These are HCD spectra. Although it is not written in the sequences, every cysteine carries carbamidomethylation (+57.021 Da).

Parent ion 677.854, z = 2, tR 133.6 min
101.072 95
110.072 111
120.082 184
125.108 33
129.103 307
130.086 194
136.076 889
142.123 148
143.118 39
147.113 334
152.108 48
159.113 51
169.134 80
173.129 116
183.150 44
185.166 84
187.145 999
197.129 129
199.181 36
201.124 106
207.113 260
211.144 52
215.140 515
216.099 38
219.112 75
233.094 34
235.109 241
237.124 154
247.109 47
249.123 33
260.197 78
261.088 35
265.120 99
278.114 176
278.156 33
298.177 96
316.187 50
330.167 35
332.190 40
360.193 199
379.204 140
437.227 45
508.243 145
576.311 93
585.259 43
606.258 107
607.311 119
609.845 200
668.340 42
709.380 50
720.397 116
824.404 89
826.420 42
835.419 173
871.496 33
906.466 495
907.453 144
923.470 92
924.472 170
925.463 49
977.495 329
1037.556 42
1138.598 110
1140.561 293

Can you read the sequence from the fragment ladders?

The precursor at m/z 677.854, charge 2+, has a neutral mass of 1353.693 Da.

The y ladder begins at 19.018 (water plus a proton) and is read from the C-terminus:
y1 147.113: +128.095 = K
y2 278.156: +131.043 = M
y3 379.204: +101.048 = T
y4 508.243: +129.039 = E
y5 607.311: +99.068 = V
y6 720.397: +113.086 = L/I
y7 835.419: +115.022 = D
y8 906.466: +71.047 = A
y9 977.495: +71.029 = A
y10 1140.561: +163.066 = Y
The gap from the last y ion to the whole peptide (MH+) is 214.14, which corresponds to tentatively L/I + T, order unknown

That gives <gap 214.14>YAADLVETMK; these steps do not settle the rest. Any L could be I.

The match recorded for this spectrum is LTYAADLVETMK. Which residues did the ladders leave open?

- LT: calculated 214.132, observed 214.14
Calculated mass 1353.685 Da; observed 1353.693 Da.

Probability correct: 99%
Peak identities:
y1 +K	147.113
y2 +M	278.156
y3 +T	379.204
y4 +E	508.243
y5 +V	607.311
y6 +L	720.397
y7 +D	835.419
y8 +A	906.466
y9 +A	977.495
y10 +Y	1140.561
b2 +LT	215.140
y1-18	129.103
y1-17	130.086
b2-18	197.129
b3-18	360.193
a2	187.145
internal YA-28	207.113
internal TM	233.094
internal YA	235.109
internal TY-28	237.124
internal TY-18	247.109
internal TY	265.120
internal VET	330.167
imm. Y	136.076